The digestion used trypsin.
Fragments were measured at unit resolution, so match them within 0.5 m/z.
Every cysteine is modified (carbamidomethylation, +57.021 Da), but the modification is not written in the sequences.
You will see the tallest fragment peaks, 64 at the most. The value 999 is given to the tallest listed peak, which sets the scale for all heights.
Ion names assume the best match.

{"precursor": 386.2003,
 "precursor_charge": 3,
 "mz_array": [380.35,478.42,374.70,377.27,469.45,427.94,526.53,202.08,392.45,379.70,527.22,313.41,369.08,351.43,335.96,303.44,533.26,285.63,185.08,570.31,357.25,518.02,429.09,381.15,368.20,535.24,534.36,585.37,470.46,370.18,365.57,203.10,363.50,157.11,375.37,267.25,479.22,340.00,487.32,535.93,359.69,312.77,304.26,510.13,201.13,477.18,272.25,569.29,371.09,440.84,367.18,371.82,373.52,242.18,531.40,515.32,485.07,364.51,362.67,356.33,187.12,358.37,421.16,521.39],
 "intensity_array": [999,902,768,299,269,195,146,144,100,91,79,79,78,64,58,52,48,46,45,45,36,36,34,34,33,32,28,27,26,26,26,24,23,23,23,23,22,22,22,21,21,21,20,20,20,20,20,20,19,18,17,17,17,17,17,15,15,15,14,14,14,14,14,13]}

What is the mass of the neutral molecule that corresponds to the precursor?
Subtract 1.00728 from the m/z and multiply the result by 3: 1155.579 Da.

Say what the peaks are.
533.26 y4; 392.45 y6++ +LH; 427.94 y7++ +A; 478.42 y8++ +T; 202.08 b2 +SN; 487.32 b5 +TAL; 469.45 y8-H2O++; 526.53 y9-H2O++; 377.27 b7-H2O++; 380.35 prec-H2O+++

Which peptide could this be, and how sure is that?
SNTALHFNPR (prob. 99%)

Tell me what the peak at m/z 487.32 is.
At m/z 487.32 the ion is b5, which denotes the first 5 residues (SNTAL), charge 1+.

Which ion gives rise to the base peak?
It is prec-H2O+++ at m/z 380.35: the whole peptide after loss of water.

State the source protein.
Galectin (A0A8W8I3Y3), residues 48 to 57 (shared; other genes: 6).

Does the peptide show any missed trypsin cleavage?
No site was missed.